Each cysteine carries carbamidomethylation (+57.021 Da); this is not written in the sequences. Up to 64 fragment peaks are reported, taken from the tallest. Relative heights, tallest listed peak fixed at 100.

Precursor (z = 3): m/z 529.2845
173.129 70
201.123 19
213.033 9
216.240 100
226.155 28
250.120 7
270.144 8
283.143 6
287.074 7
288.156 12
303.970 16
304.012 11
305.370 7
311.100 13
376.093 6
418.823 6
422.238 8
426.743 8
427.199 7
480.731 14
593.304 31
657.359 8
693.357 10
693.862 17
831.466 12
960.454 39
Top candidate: SLSLPKPEQCASLR
P(correct): 90%
Other possibilities: none
Modifications: only the fixed ones
Chemical formula: C67H116N20O22S
Monoisotopic mass: 1584.8294 Da
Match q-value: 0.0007
Protein match: Rhodopsin kinase grk7a (grk7a, Q49HM9)
Order not shown by the fragments: S1-L2, P5-K6, P7-E8, Q9-R14
Identified fragments: y8 (960.454); y8^2+ (480.731); y10^2+ (593.304); y12^2+ (693.357); b2 (201.123); b3 (288.156); b8^2+ (426.743); b3-18 (270.144); a2 (173.129); int(PK) (226.155); y12^2+ isotope (693.862)

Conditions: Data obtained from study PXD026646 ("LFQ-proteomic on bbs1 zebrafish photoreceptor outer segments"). Material from Danio rerio was analysed. Experimental condition: material: photoreceptor outer segments (retina); genotype: wild type sibling; time: adult, 5 months; extract: sucrose gradient enriched outer segments. Enzymatic digestion was performed using trypsin. Fragmentation by HCD; spectra measured on Q Exactive HF.